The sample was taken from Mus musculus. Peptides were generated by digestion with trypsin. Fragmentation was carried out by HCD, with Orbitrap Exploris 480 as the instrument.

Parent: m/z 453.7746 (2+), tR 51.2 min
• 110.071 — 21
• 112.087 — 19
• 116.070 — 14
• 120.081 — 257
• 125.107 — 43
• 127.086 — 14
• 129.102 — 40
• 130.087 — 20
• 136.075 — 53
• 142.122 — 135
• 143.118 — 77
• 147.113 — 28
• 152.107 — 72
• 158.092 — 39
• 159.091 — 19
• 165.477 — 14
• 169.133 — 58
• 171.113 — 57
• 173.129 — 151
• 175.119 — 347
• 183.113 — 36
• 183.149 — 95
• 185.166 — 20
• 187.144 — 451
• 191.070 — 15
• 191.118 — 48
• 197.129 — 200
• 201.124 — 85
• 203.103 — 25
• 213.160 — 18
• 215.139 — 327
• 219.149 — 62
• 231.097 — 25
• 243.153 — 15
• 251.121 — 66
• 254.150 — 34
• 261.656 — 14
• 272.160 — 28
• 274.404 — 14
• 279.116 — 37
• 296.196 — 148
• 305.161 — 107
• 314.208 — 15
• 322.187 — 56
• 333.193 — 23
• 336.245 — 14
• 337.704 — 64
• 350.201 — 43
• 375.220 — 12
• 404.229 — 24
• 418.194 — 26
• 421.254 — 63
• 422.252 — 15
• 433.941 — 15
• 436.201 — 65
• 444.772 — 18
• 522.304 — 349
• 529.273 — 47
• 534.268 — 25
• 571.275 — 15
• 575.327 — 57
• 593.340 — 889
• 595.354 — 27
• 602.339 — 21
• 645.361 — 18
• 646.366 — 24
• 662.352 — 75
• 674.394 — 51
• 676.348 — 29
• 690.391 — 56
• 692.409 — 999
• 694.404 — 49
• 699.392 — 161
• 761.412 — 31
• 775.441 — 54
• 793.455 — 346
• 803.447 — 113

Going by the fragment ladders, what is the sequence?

The precursor, m/z 453.7746 with charge state 2+, has neutral mass 905.535 Da.

y series, C-terminal end first, starting from the mass of water plus a proton (19.018):
y1 175.119: +156.101 = R
y2 322.187: +147.068 = F
y3 421.254: +99.067 = V
y4 522.304: +101.050 = T
y5 593.340: +71.036 = A
y6 692.409: +99.069 = V
y7 793.455: +101.046 = T
Subtracting the last y ion from MH+: 113.09 = L/I

b series, N-terminal residue first, counted from a proton (1.007):
b2 215.139: +214.132 = possibly L/I + T (order not shown)
b3 314.208: +99.069 = V

Calculated mass 905.533 Da; matched peptide LTVATVFR. Note that the steps do not separate L from I.

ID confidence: high, 99%
Peaks accounted for: 112.09 is Imm-R-17, 120.08 is Imm-F, 143.12 is internal VA-28, 158.09 is y1-17, 171.11 is internal VA, 173.13 is internal TV-28, 175.12 is y1, 183.11 is internal TV-18, 187.14 is a2, 197.13 is b2-18, 201.12 is internal TV, 215.14 is b2, 254.15 is internal TVA-18, 261.66 is y4^2+, 272.16 is internal TVA, 296.20 is b3-18, 305.16 is y2-17, 314.21 is b3, 322.19 is y2, 337.70 is y6-18^2+, 404.23 is y3-17, 421.25 is y3, 444.77 is precursor-18^2+, 522.30 is y4, 575.33 is y5-18, 593.34 is y5, 674.39 is y6-18, 692.41 is y6, 775.44 is y7-18, 793.46 is y7